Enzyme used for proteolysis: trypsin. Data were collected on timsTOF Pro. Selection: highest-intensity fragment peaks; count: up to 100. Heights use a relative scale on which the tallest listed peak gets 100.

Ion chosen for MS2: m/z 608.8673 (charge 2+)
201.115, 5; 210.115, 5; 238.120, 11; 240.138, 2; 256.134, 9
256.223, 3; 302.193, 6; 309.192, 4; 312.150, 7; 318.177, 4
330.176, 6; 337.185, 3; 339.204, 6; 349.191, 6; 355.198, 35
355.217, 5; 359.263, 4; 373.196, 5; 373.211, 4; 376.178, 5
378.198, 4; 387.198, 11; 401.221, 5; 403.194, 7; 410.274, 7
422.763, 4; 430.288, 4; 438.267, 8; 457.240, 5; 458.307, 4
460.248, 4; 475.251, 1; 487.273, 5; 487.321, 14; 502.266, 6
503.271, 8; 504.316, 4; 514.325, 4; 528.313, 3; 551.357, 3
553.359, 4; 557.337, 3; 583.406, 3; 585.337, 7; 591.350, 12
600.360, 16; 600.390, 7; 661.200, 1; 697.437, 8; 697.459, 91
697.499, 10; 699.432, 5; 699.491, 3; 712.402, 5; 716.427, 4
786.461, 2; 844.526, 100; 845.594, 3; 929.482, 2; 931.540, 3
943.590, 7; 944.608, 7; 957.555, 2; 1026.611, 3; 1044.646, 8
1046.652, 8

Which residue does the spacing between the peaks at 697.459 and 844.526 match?
They sit 147.067 apart, and that matches phenylalanine (F) (residue mass 147.068).

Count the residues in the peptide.
Residue count: 12.

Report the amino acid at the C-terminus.
Lysine, K.

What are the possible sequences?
{"ATTVFPLGAVLK": 0.99}

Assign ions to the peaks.
256.134: b3-H2O | 339.204: internal PLGA | 355.198: b4-H2O | 359.263: y3 | 373.211: b4 | 422.763: y8++ | 438.267: internal PLGAV | 487.321: y5 | 502.266: b5-H2O | 551.357: internal PLGAVL | 600.360: precursor-NH3++ | 697.459: y7 | 712.402: b7-H2O | 844.526: y8 | 943.590: y9 | 957.555: b10 | 1044.646: y10

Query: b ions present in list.
b4 and b10.

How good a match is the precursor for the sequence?
Calc. m/z 608.8686, error -2.2 ppm.

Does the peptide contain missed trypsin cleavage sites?
No missed cleavages.